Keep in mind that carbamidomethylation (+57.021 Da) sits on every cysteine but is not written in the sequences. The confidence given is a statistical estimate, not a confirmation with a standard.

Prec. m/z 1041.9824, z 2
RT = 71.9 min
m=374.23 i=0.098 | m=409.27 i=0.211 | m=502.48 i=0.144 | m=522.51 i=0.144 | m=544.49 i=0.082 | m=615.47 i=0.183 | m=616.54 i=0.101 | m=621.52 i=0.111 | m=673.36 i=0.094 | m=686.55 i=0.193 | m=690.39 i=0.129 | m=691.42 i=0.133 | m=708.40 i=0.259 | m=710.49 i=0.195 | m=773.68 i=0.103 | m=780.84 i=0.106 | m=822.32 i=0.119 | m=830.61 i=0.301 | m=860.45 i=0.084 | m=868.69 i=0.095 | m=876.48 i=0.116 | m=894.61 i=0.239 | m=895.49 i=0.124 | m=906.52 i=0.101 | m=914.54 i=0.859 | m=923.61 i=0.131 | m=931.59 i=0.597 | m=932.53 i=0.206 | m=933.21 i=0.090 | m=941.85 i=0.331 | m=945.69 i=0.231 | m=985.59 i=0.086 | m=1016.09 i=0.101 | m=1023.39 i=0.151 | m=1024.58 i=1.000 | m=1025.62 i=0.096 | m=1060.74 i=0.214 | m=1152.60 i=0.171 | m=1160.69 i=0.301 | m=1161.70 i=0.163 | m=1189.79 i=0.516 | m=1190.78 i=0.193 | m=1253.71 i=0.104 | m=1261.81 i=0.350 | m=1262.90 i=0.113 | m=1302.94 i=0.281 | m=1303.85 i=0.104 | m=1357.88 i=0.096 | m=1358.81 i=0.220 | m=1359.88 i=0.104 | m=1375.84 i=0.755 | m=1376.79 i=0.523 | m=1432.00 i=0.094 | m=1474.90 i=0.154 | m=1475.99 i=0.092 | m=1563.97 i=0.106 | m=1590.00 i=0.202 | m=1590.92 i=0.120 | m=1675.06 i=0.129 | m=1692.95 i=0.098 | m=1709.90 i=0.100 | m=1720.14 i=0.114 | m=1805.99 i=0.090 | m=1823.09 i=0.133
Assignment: NSYEDVNTNTDGSALQINK
Estimated confidence: confident, 99%
Mods: none | Chemical formula: C85H135N25O36 | Calculated mass: 2081.9502 Da | Order taken from the database: N1-S2, Y3-E4, N9-T10, I17-K19
Peaks accounted for: y3 = 374.23 | y4 = 502.48 | y5 = 615.47 | y6 = 686.55 | b6-H2O = 690.39 | b6-NH3 = 691.42 | b6 = 708.40 | y7 = 773.68 | b7 = 822.32 | y8 = 830.61 | b8-NH3 = 906.52 | b8 = 923.61 | y17^2 = 941.85 | y9 = 945.69 | y11 = 1160.69 | y11+i = 1161.70 | b11 = 1253.71 | y12 = 1261.81 | y12+i = 1262.90 | y13-NH3 = 1358.81 | y13-NH3+i = 1359.88 | y13 = 1375.84 | y13+i = 1376.79 | y14 = 1474.90 | y14+i = 1475.99 | y15 = 1590.00 | y15+i = 1590.92 | b16 = 1709.90 | b17-NH3 = 1805.99

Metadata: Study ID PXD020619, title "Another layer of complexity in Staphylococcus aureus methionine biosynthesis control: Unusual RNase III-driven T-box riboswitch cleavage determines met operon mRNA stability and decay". The sample comes from Staphylococcus aureus subsp. aureus str. Newman. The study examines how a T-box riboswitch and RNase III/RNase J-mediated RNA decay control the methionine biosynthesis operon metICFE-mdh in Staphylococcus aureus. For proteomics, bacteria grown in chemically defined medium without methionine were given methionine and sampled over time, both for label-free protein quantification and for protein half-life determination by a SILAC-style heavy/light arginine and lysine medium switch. Digestion was done with trypsin. Fragmentation was carried out by CID. Expect fragment mass errors of up to 0.5 m/z.